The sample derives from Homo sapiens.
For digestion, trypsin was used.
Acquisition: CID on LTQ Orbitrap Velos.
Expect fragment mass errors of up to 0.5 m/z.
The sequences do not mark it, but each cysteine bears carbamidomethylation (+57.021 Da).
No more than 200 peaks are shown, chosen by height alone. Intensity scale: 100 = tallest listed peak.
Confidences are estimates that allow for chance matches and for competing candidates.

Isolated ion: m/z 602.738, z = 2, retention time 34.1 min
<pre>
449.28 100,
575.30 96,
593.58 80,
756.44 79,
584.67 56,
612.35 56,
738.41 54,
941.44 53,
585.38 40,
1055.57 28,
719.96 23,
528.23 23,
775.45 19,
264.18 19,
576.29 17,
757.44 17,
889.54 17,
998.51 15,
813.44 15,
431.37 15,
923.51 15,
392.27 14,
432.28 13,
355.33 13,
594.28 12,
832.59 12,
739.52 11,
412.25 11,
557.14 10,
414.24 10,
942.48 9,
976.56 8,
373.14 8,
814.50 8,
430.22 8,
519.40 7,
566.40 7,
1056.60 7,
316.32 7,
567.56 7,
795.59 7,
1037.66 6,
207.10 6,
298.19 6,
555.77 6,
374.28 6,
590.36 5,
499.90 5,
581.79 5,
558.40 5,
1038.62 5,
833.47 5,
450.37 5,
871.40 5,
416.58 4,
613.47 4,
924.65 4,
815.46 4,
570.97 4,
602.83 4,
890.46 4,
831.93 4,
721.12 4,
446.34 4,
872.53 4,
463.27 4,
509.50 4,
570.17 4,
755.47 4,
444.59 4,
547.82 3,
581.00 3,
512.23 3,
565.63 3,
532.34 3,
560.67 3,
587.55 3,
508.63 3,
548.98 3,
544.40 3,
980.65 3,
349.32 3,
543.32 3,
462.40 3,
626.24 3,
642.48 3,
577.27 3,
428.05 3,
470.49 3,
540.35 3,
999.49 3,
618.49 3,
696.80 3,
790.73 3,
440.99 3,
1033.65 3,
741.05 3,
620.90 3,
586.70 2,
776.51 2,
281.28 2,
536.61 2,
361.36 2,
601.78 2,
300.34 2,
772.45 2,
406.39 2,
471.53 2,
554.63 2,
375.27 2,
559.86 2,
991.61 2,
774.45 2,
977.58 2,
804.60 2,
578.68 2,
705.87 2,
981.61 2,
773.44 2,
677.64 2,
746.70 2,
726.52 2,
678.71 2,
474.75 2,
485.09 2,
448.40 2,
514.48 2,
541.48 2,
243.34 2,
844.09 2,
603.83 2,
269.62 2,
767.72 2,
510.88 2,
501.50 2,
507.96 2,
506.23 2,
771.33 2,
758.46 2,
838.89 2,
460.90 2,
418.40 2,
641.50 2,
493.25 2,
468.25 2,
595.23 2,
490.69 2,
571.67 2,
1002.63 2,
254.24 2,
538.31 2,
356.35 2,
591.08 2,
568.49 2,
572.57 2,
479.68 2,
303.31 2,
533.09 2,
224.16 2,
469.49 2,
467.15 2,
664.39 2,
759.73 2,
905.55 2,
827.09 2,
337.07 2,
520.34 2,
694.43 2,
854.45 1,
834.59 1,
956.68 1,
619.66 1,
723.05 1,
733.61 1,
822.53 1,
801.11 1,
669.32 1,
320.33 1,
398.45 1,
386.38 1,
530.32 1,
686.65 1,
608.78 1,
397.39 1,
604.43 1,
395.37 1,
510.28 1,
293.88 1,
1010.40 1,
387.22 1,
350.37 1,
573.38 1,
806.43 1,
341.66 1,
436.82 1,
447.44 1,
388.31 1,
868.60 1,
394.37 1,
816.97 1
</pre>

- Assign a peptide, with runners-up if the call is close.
  GGGGSGGYYGQGGM (prob. 0.99)

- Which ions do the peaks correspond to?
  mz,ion
449.28,y5
575.30,b8-18
593.58,p-18^2
756.44,b9
612.35,y6
738.41,b9-18
941.44,b11
1055.57,b13
775.45,y7
264.18,y3
576.29,b8-18 M+1
757.44,b9 M+1
889.54,y9
998.51,b12
813.44,b10
431.37,y5-18
923.51,b11-18
392.27,y4
355.33,b6-18
832.59,y8
739.52,b9-18 M+1
412.25,b7-18
942.48,b11 M+1
976.56,y10
814.50,b10 M+1
430.22,b7
1056.60,b13 M+1
316.32,b5
207.10,y2
298.19,b5-18
833.47,y8 M+1
450.37,y5 M+1
613.47,y6 M+1
924.65,b11-18 M+1
890.46,y9 M+1
999.49,b12 M+1
776.51,y7 M+1
977.58,y10 M+1
356.35,b6-18 M+1

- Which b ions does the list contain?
  b5, b7, b9, b10, b11, b12 and b13.